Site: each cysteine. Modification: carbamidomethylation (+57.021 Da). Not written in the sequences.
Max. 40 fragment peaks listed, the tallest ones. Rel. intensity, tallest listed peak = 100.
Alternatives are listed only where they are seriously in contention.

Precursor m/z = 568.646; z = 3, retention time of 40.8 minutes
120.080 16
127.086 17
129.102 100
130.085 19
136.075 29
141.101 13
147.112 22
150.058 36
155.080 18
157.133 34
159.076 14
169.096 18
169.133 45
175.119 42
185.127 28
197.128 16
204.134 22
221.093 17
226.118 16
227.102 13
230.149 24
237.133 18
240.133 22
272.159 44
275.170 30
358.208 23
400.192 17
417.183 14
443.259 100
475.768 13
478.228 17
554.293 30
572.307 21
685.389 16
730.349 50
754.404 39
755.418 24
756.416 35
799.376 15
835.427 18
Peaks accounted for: 147.11 -> y1 +K; 204.13 -> y2 +G; 275.17 -> y3 +A; 443.26 -> y5 +PA; 572.31 -> y6 +E; 685.39 -> y7 +I; 756.42 -> y8 +A; 230.15 -> b2 +TK; 358.21 -> b3 +Q; 835.43 -> b8; 129.10 -> y1-18; 130.09 -> y1-17; 554.29 -> y6-18; 240.13 -> internal PAA; 478.23 -> internal PGPPE
Top hit: TKQPGPPELAIEPAAGK (secure)
Molecular formula: C76H126N20O24
Calculated mass: 1702.9254 Da
Intensity explained: 45%
Measured neutral mass: 1702.916 Da

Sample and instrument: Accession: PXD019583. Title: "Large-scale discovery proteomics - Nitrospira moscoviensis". Organism of origin: Nitrospira moscoviensis. Conditions of this sample: run type: fraction series; strain: M-1; genome: NZ_CP011801.1; material: cells; medium: NOB mineral salts medium with nitrite; setting: membrane bioreactor, steady state; extract: soluble protein fraction, high pH reversed-phase fractionated; fraction: high pH fraction 3. Enzyme: trypsin. Note that the instrument was Q Exactive.